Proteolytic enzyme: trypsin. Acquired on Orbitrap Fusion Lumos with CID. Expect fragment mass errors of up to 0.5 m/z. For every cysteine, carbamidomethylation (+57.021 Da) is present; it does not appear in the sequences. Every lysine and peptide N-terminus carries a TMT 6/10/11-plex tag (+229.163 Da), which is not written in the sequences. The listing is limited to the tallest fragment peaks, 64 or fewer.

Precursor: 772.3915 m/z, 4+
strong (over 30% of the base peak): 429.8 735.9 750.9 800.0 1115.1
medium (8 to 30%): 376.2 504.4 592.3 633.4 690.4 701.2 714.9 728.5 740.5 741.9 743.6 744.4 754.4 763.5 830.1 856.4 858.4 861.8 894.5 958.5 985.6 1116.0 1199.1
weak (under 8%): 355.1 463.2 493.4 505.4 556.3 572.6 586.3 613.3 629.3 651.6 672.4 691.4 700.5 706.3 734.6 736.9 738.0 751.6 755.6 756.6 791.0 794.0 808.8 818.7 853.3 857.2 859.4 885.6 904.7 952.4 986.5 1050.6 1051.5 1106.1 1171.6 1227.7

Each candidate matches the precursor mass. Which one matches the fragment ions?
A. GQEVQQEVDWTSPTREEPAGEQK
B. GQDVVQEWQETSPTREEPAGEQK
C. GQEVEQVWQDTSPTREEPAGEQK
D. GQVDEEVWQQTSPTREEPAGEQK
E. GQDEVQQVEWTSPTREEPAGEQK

Answer: B (GQDVVQEWQETSPTREEPAGEQK).

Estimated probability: 99%
Marked peaks:
  376.2 y1
  429.8 y6^2
  504.4 y2
  505.4 y2 isotope
  629.3 b4
  633.4 y3
  672.4 y4-18
  690.4 y4
  691.4 y4 isotope
  714.9 b10^2
  728.5 b5
  735.9 y11^2
  743.6 y5-18
  800.0 b12-18^2
  830.1 y13^2
  856.4 b6
  858.4 y6
  859.4 y6 isotope
  894.5 y14^2
  958.5 y15^2
  985.6 b7
  986.5 b7 isotope
  1050.6 b16^2
  1115.1 b17^2
  1171.6 b8
  1199.1 b19^2
  1227.7 b20^2